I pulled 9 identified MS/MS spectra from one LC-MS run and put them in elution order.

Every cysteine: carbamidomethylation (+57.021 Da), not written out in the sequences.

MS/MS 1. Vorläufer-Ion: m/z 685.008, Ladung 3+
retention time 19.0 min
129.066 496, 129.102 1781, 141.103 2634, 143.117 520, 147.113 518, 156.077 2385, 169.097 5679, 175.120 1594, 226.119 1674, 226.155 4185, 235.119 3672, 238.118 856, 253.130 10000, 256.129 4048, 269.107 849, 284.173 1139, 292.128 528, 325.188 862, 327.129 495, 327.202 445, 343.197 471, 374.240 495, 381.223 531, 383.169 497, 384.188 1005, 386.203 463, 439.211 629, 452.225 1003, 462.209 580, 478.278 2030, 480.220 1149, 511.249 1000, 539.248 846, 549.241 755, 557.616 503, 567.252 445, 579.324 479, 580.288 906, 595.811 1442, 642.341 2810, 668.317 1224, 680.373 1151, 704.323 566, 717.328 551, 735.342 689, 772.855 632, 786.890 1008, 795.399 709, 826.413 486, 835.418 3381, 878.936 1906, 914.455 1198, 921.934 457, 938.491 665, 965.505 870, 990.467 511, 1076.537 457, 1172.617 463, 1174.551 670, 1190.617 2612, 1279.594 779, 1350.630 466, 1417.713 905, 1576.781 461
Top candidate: GAPASPSASHPQGLDTTPKPH
P(correct): 99%
Formula: C88H137N27O30 | Calculated mass: 2052.0025 Da | Taxon: Homo sapiens | Neutral mass: 2052.002 Da
Interpreted peaks: 156.077 (y(1)), 253.130 (y(2)), 381.223 (y(3)), 478.278 (y(4)), 579.324 (y(5)), 680.373 (y(6)), 795.399 (y(7)), 965.505 (y(9)), 1190.617 (y(11)), 595.811 (y(11)(2+)), 786.890 (y(15)(2+)), 835.418 (y(16)(2+)), 878.936 (y(17)(2+)), 914.455 (y(18)(2+)), 129.066 (b(2)), 226.119 (b(3)), 384.188 (b(5)), 235.119 (y(2)-H2O), 1076.537 (y(10)-NH3), 826.413 (y(16)-H2O(2+)), 141.103 (internal AP-CO), 169.097 (internal AP), 226.155 (internal PK), 238.118 (internal PAS-H2O), 256.129 (internal PAS), 327.202 (internal TPK), 383.169 (internal SASH), 480.220 (internal PSASH), 511.249 (internal PQGLD)

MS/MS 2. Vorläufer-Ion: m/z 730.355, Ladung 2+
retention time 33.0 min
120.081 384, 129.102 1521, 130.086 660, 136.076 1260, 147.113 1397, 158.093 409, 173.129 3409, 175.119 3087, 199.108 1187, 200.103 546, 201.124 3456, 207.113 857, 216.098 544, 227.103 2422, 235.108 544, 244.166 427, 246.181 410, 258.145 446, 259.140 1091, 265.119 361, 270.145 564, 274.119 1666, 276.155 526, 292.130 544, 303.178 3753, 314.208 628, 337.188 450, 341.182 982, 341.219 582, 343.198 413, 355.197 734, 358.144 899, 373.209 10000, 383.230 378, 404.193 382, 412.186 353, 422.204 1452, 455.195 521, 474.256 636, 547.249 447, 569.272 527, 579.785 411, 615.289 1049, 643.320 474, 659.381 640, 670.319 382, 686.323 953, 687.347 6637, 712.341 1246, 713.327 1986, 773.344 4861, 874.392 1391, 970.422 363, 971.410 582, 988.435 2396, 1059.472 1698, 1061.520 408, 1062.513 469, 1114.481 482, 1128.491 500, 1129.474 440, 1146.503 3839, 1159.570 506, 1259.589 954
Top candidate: SLLSANTPEEDQR
P(correct): 99%
Formula: C59H98N18O25 | Calculated mass: 1458.6951 Da | Taxon: Homo sapiens | Neutral mass: 1458.695 Da
Interpreted peaks: 175.119 (y(1)), 303.178 (y(2)), 547.249 (y(4)), 773.344 (y(6)), 874.392 (y(7)), 988.435 (y(8)), 1059.472 (y(9)), 1146.503 (y(10)), 1259.589 (y(11)), 201.124 (b(2)), 314.208 (b(3)), 158.093 (y(1)-NH3), 970.422 (y(8)-H2O), 971.410 (y(8)-NH3), 1128.491 (y(10)-H2O), 1129.474 (y(10)-NH3), 383.230 (b(4)-H2O), 173.129 (a(2))

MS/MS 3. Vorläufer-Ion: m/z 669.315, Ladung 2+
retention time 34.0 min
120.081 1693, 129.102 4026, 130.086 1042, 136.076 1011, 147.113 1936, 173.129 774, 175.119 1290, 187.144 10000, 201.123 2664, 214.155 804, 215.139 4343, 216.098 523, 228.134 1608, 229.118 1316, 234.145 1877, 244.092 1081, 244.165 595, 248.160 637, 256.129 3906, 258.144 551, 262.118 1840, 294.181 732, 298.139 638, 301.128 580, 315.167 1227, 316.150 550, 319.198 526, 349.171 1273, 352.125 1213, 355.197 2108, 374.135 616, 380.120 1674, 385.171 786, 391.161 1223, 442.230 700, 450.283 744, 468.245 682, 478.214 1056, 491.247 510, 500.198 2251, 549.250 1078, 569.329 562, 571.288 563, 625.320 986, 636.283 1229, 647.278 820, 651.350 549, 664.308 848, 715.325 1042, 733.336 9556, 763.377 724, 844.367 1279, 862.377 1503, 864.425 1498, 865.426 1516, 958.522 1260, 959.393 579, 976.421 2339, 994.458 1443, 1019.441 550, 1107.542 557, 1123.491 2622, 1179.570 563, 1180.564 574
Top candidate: TLFNEPSAEDSK
P(correct): 99%
Formula: C57H88N14O23 | Calculated mass: 1336.6147 Da | Taxon: Homo sapiens | Neutral mass: 1336.615 Da
Interpreted peaks: 147.113 (y(1)), 234.145 (y(2)), 349.171 (y(3)), 478.214 (y(4)), 549.250 (y(5)), 636.283 (y(6)), 733.336 (y(7)), 862.377 (y(8)), 976.421 (y(9)), 1123.491 (y(10)), 215.139 (b(2)), 129.102 (y(1)-H2O), 130.086 (y(1)-NH3), 715.325 (y(7)-H2O), 844.367 (y(8)-H2O), 959.393 (y(9)-NH3), 187.144 (a(2)), 216.098 (internal NE-CO), 244.092 (internal NE), 256.129 (internal PSA), 262.118 (internal FN), 385.171 (internal EPSA), 391.161 (internal FNE), 500.198 (internal PSAED), 120.081 (Imm-F)

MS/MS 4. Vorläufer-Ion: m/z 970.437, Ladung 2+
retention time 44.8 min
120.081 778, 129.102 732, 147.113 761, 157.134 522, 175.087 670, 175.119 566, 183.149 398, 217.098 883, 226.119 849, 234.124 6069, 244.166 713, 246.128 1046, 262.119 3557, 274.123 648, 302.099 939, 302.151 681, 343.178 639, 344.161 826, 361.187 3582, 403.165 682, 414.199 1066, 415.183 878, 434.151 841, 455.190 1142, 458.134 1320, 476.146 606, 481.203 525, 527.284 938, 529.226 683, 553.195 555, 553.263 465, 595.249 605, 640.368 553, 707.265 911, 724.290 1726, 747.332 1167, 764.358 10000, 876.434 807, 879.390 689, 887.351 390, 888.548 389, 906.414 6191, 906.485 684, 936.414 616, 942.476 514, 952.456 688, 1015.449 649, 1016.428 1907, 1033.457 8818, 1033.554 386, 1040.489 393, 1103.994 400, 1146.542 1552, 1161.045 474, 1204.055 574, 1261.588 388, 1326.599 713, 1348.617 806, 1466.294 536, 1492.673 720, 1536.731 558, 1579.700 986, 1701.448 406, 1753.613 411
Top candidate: NFVSGSSDIPGDPNNEYK
P(correct): 99%
Formula: C83H122N22O32 | Calculated mass: 1938.8595 Da | Taxon: Homo sapiens | Neutral mass: 1938.859 Da
Interpreted peaks: 147.113 (y(1)), 553.263 (y(4)), 764.358 (y(6)), 879.390 (y(7)), 936.414 (y(8)), 1033.457 (y(9)), 1146.542 (y(10)), 1261.588 (y(11)), 1348.617 (y(12)), 1492.673 (y(14)), 1579.700 (y(15)), 262.119 (b(2)), 361.187 (b(3)), 129.102 (y(1)-H2O), 747.332 (y(6)-NH3), 1015.449 (y(9)-H2O), 1016.428 (y(9)-NH3), 343.178 (b(3)-H2O), 344.161 (b(3)-NH3), 234.124 (a(2)), 455.190 (internal PNNE), 481.203 (internal PGDPN), 595.249 (internal PGDPNN), 120.081 (Imm-F)

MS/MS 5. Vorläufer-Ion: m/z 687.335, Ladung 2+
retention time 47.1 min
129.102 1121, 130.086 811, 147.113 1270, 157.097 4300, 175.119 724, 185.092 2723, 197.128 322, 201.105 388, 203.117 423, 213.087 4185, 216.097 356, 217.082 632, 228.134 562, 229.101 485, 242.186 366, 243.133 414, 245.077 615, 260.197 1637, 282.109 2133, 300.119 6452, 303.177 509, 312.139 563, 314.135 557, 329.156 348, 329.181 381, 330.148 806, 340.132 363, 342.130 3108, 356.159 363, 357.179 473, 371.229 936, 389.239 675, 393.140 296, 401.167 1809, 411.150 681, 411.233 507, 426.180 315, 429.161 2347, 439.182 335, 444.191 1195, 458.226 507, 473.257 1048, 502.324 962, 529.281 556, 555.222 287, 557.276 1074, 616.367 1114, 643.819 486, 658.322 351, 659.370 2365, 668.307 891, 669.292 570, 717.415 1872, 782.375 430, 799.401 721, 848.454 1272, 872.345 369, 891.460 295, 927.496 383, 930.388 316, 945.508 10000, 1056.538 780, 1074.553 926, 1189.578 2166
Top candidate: SPDEPMTNLELK
P(correct): 99%
Formula: C58H96N14O22S | Calculated mass: 1372.6544 Da | Taxon: Homo sapiens | Neutral mass: 1372.655 Da
Interpreted peaks: 147.113 (y(1)), 260.197 (y(2)), 389.239 (y(3)), 502.324 (y(4)), 616.367 (y(5)), 717.415 (y(6)), 848.454 (y(7)), 945.508 (y(8)), 473.257 (y(8)(2+)), 1074.553 (y(9)), 1189.578 (y(10)), 643.819 (y(11)(2+)), 185.092 (b(2)), 300.119 (b(3)), 429.161 (b(4)), 872.345 (b(8)), 129.102 (y(1)-H2O), 130.086 (y(1)-NH3), 242.186 (y(2)-H2O), 371.229 (y(3)-H2O), 927.496 (y(8)-H2O), 1056.538 (y(9)-H2O), 282.109 (b(3)-H2O), 411.150 (b(4)-H2O), 157.097 (a(2)), 401.167 (a(4)), 201.105 (internal PM-CO), 213.087 (internal PD), 216.097 (internal TN), 217.082 (internal DE-CO), 228.134 (internal NL), 229.101 (internal PM), 243.133 (internal LE), 245.077 (internal DE), 312.139 (internal PMT-H2O), 329.181 (internal TNL), 330.148 (internal PMT), 342.130 (internal PDE), 357.179 (internal NLE), 439.182 (internal PDEP), 444.191 (internal PMTN), 458.226 (internal TNLE), 557.276 (internal PMTNL)

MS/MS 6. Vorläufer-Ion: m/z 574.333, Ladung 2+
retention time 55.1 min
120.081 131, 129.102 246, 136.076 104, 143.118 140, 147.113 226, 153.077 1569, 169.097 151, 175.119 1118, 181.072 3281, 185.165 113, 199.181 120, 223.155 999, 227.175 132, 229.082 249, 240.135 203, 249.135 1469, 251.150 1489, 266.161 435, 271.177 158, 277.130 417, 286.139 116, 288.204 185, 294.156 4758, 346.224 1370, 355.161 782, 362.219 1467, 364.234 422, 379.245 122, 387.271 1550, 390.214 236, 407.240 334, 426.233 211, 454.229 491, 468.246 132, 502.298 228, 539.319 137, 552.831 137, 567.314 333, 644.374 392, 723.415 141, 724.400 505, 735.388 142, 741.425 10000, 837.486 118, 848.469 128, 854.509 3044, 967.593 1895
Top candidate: (carb)-HLLPAADVLR
P(correct): 99%
Formula: C51H86N16O14 | Calculated mass: 1146.6509 Da | Taxon: Homo sapiens | Neutral mass: 1146.651 Da
Interpreted peaks: 175.119 (y(1)), 288.204 (y(2)), 387.271 (y(3)), 502.298 (y(4)), 644.374 (y(6)), 741.425 (y(7)), 854.509 (y(8)), 967.593 (y(9)), 181.072 (b(1)), 294.156 (b(2)), 407.240 (b(3)), 271.177 (y(2)-NH3), 723.415 (y(7)-H2O), 724.400 (y(7)-NH3), 837.486 (y(8)-NH3), 153.077 (a(1)), 266.161 (a(2)), 379.245 (a(3)), 169.097 (internal PA), 199.181 (internal LL-CO), 227.175 (internal LL), 240.135 (internal PAA), 286.139 (internal ADV), 355.161 (internal PAAD), 454.229 (internal PAADV), 567.314 (internal PAADVL)

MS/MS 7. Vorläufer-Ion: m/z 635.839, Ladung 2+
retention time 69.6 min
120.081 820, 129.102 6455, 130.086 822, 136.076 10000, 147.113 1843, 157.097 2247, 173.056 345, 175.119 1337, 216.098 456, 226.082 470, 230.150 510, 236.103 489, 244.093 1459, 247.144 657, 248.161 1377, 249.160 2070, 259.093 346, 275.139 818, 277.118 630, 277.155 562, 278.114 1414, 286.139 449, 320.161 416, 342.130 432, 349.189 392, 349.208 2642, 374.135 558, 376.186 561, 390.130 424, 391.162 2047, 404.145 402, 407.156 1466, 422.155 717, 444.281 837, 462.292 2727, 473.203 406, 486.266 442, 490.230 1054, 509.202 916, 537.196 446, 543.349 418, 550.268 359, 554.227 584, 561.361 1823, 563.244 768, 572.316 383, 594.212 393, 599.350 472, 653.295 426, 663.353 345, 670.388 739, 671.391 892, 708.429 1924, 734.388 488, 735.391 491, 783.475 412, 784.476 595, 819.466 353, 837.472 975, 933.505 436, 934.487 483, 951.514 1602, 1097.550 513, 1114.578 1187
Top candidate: (carb)-LYNEFVLTTK
P(correct): 99%
Formula: C59H91N13O18 | Calculated mass: 1269.6605 Da | Taxon: Homo sapiens | Neutral mass: 1269.663 Da
Interpreted peaks: 147.113 (y(1)), 248.161 (y(2)), 349.208 (y(3)), 462.292 (y(4)), 561.361 (y(5)), 708.429 (y(6)), 837.472 (y(7)), 951.514 (y(8)), 1114.578 (y(9)), 157.097 (b(1)), 320.161 (b(2)), 563.244 (b(4)), 130.086 (y(1)-NH3), 230.150 (y(2)-H2O), 444.281 (y(4)-H2O), 543.349 (y(5)-H2O), 819.466 (y(7)-H2O), 933.505 (y(8)-H2O), 934.487 (y(8)-NH3), 1097.550 (y(9)-NH3), 129.102 (a(1)), 216.098 (internal NE-CO), 226.082 (internal NE-H2O), 244.093 (internal NE), 247.144 (internal FV), 277.118 (internal EF), 278.114 (internal YN), 376.186 (internal EFV), 391.162 (internal NEF), 407.156 (internal YNE), 490.230 (internal NEFV), 554.227 (internal YNEF), 120.081 (Imm-F), 136.076 (Imm-Y)

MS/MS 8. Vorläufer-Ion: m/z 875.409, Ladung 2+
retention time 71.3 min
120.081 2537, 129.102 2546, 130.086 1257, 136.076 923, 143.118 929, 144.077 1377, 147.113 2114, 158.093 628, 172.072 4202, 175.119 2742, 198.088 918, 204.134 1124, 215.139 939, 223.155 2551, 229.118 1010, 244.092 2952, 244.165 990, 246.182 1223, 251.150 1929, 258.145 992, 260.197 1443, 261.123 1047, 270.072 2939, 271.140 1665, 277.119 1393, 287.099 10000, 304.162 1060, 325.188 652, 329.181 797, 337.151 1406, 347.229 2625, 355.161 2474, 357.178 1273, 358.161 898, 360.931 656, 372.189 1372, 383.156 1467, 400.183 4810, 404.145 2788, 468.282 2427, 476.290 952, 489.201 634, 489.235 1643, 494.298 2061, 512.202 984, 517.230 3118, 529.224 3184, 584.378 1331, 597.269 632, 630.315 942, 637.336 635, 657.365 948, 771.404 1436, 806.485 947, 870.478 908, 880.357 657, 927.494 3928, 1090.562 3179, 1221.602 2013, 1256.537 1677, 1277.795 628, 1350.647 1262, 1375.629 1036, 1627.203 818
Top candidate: (carb)-QDLEMYGVNYFSIK
P(correct): 99%
Formula: C79H116N18O25S | Calculated mass: 1748.8080 Da | Taxon: Homo sapiens | Neutral mass: 1748.803 Da
Interpreted peaks: 147.113 (y(1)), 260.197 (y(2)), 347.229 (y(3)), 494.298 (y(4)), 657.365 (y(5)), 771.404 (y(6)), 870.478 (y(7)), 927.494 (y(8)), 1090.562 (y(9)), 1221.602 (y(10)), 1350.647 (y(11)), 172.072 (b(1)), 287.099 (b(2)), 400.183 (b(3)), 529.224 (b(4)), 880.357 (b(7)), 1256.537 (b(10)), 129.102 (y(1)-H2O), 130.086 (y(1)-NH3), 476.290 (y(4)-H2O), 270.072 (b(2)-NH3), 383.156 (b(3)-NH3), 512.202 (b(4)-NH3), 144.077 (a(1)), 372.189 (a(3)), 229.118 (internal DL), 271.140 (internal GVN), 358.161 (internal DLE), 489.201 (internal DLEM), 120.081 (Imm-F), 136.076 (Imm-Y)

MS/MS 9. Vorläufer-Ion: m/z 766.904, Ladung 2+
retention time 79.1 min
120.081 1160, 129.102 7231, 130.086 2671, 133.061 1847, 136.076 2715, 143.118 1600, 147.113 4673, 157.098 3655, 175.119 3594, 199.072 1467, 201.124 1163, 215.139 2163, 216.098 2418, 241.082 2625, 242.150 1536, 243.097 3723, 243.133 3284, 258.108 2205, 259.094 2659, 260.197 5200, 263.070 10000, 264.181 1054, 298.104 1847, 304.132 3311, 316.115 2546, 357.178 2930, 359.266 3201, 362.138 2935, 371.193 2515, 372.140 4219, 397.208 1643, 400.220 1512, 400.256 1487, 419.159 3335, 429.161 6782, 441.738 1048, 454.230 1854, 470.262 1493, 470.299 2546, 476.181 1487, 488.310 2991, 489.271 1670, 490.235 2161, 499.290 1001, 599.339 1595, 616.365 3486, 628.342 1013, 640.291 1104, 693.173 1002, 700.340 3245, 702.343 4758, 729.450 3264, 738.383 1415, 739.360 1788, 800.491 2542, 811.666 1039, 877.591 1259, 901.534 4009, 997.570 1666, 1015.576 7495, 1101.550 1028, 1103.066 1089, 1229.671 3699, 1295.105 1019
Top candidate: GVM(ox)DVNTALQEVLK
P(correct): 99%
Formula: C65H113N17O23S | Calculated mass: 1531.7916 Da | Taxon: Homo sapiens | Neutral mass: 1531.793 Da
Interpreted peaks: 147.113 (y(1)), 260.197 (y(2)), 359.266 (y(3)), 488.310 (y(4)), 616.365 (y(5)), 729.450 (y(6)), 800.491 (y(7)), 901.534 (y(8)), 1015.576 (y(9)), 1229.671 (y(11)), 157.098 (b(2)), 304.132 (b(3)), 419.159 (b(4)), 130.086 (y(1)-NH3), 470.299 (y(4)-H2O), 599.339 (y(5)-NH3), 997.570 (y(9)-H2O), 499.290 (y(9)-H2O(2+)), 454.230 (b(5)-CH4SO), 129.102 (a(2)), 216.098 (internal NT), 242.150 (internal LQ), 258.108 (internal QE), 263.070 (internal M(ox)D), 357.178 (internal QEV), 362.138 (internal VM(ox)D), 371.193 (internal LQE), 400.220 (internal NTAL), 470.262 (internal LQEV), 476.181 (internal M(ox)DVN)

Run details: Organism(s): Homo sapiens. The sample: clinical group: histologically normal; time: adult; material: CD4+ T cells; extract: basic reversed-phase peptide fractionation; method: basic reversed-phase fractionation, LTQ Orbitrap Elite; fraction: 20. How were the ions fragmented? By HCD.